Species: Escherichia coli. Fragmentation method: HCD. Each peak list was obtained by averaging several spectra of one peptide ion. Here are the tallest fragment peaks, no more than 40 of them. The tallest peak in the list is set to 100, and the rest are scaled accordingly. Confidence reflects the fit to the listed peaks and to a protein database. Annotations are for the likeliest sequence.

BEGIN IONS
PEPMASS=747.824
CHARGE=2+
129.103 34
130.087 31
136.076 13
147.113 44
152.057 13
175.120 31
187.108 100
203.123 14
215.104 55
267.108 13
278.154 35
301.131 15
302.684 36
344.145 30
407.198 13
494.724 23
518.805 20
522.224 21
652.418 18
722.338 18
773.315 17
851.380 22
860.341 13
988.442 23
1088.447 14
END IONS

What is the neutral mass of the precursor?
The neutral mass is 1493.633 Da, from (m/z − 1.00728) × 2.

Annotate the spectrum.
129.103 y1-H2O, 130.087 y1-NH3, 136.076 Y immonium, 147.113 y1, 187.108 a2, 215.104 b2, 267.108 int(HE), 278.154 y2, 301.131 int(YH), 344.145 b3, 407.198 y3, 494.724 y8++, 522.224 y4, 722.338 y6, 773.315 b6, 851.380 y7, 860.341 b7, 988.442 y8, 1088.447 b9

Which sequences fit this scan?
DVEYHESIDEMK (confidence 0.99)